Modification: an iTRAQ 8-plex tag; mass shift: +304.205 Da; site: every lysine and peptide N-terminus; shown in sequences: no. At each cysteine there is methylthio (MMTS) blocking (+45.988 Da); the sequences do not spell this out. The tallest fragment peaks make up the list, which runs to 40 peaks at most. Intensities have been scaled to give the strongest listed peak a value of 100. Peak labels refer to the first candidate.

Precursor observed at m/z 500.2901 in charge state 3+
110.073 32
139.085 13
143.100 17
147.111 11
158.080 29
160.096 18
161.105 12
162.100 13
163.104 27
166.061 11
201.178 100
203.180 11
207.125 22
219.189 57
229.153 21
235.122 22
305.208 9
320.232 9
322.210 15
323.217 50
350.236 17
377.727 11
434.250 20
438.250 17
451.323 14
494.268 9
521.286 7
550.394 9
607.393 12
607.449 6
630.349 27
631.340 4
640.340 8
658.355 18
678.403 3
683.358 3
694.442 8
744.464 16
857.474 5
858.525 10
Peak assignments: 451.323 y1 +K | 550.394 y2 +V | 744.464 y4 +HG | 434.250 b1 +E | 521.286 b2 +S | 658.355 b3 +H | 640.340 b3-H2O | 630.349 a3 | 110.073 Imm-H
Putative IDs:
* ESHPHGVK (confidence 99%)
Modifications: only the fixed ones
Intensity explained: 21%
Backbone bonds with an ion: 6 of 7
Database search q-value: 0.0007
From protein: Small acidic protein (SMAP, O00193)
Taxon: Homo sapiens
Precursor neutral mass: 1497.848 Da
Order not fixed by the main ion series: H5-G6

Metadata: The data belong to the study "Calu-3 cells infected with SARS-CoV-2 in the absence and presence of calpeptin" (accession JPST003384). In terms of species, the sample is from Homo sapiens. Experimental condition: strain: Calu-3; material: cells. The proteins underwent trypsin digestion. Spectra were acquired on TripleTOF 5600.